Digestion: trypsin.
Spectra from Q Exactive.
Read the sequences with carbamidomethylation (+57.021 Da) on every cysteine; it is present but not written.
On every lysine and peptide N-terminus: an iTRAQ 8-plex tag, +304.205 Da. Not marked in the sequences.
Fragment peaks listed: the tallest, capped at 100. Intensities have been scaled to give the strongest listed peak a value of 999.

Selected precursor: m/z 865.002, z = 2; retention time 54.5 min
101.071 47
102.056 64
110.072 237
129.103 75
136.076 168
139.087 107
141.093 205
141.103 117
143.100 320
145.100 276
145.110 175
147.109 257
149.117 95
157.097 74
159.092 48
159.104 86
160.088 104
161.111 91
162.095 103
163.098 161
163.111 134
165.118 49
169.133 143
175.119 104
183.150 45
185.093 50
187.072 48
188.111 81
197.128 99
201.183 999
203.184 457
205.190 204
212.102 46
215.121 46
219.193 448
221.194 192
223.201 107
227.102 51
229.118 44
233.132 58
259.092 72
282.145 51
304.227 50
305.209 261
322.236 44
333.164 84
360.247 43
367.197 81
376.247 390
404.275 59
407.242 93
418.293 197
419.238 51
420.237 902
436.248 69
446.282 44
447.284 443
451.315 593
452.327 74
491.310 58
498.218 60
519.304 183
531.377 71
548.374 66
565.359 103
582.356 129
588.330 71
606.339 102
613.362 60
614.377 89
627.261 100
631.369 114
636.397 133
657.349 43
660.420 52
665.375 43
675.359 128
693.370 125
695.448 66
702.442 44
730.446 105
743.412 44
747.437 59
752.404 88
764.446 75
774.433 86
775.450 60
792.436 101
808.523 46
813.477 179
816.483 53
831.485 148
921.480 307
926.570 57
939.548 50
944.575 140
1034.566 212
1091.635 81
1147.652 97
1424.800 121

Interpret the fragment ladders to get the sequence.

The precursor ion (m/z 865.002, charge 2+) has a neutral mass of 1727.989 Da.

y ladder, starting at 19.018 for water plus a proton, read from the C-terminus:
y1 451.315: +432.297 = K(+304.21)
y2 582.356: +131.041 = M
y3 695.448: +113.092 = L/I
y4 808.523: +113.075 = L/I
From: last y ion; to: whole peptide (MH+); difference: 920.47 = a gap that this step does not resolve

b ions read from the N-terminal end; the starting point is a proton (1.007):
b1 420.237: +419.230 = D with the terminal +304.21
b2 519.304: +99.067 = V
b3 606.339: +87.035 = S
b4 693.370: +87.031 = S
b5 792.436: +99.066 = V
b6 921.480: +129.044 = E
b7 1034.566: +113.086 = L/I
b8 1147.652: +113.086 = L/I
The gap from the last b ion to the whole peptide (MH+, less water) is 563.33, which corresponds to a mass that would fit K(+304.21) + M

The matching peptide is DVSSVELLMK; 1727.995 Da is its calculated mass. The mass differences alone cannot distinguish L from I.

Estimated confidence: confident
Peak identities: immonium E at 102.056 | tag ion at 305.209 | b1 at 420.237 | y1 at 451.315 | a2 at 491.310 | b2 at 519.304 | y2 at 582.356 | b3-H2O at 588.330 | b3 at 606.339 | a4 at 665.375 | b4-H2O at 675.359 | b4 at 693.370 | y3 at 695.448 | a5 at 764.446 | b5-H2O at 774.433 | b5 at 792.436 | y4 at 808.523 | b6 at 921.480 | b7 at 1034.566 | b8 at 1147.652